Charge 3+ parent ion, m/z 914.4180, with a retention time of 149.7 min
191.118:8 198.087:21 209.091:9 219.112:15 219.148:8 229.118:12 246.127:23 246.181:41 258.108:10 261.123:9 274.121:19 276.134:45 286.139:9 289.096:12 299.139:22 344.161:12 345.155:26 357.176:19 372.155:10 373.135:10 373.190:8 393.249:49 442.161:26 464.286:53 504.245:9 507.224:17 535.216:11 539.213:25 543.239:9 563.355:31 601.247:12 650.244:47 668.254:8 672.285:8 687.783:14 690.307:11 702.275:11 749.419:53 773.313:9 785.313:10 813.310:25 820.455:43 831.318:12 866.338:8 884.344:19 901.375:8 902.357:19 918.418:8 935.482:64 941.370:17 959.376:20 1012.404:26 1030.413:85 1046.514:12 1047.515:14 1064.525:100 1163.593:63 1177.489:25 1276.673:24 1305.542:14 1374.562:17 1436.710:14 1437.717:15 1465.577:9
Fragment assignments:
int. AF-CO 191.118
b2-H2O 209.091
int. AF 219.112
int. VE 229.118
int. C(+57.02)L-CO 246.127
y2 246.181
int. AGE 258.108
int. PY 261.123
int. C(+57.02)L 274.121
int. FQ 276.134
int. GEV 286.139
int. QC(+57.02) 289.096
int. AGEV 357.176
b3-H2O 372.155
int. EDAG 373.135
int. C(+57.02)LV 373.190
y3 393.249
int. YYD 442.161
y4 464.286
b4-H2O 535.216
int. PYYD 539.213
y5 563.355
b5-H2O 650.244
b5 668.254
int. PYYDY 702.275
y7 749.419
int. PYYDYA 773.313
b6-H2O 813.310
y8 820.455
b6 831.318
b7-H2O 884.344
b7 902.357
y9 935.482
b8-H2O 941.370
b8 959.376
b9-H2O 1012.404
b9 1030.413
y10-H2O 1046.514
y10-H2O 13C 1047.515
y10 1064.525
y11 1163.593
b10 1177.489
y12 1276.673
b11 1305.542
y13 1436.710
y13 13C 1437.717
b12 1465.577
Interpretation: EPYYDYAGAFQC(+57.02)LVEDAGEVAFVK
ID confidence: 99%
PTMs: carbamidomethylation on C12 | Elemental formula: C126H177N27O40S | Theoretical neutral mass: 2740.2367 Da | Share of listed intensity explained: 85% | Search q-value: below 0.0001 | Precursor neutral mass: 2740.232 Da

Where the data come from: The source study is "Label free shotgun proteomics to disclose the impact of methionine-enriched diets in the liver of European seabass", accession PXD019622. Derived from Dicentrarchus labrax. Experimental condition: material: liver; time: 85 days of feeding. For digestion, trypsin was used. The instrument used was Q Exactive.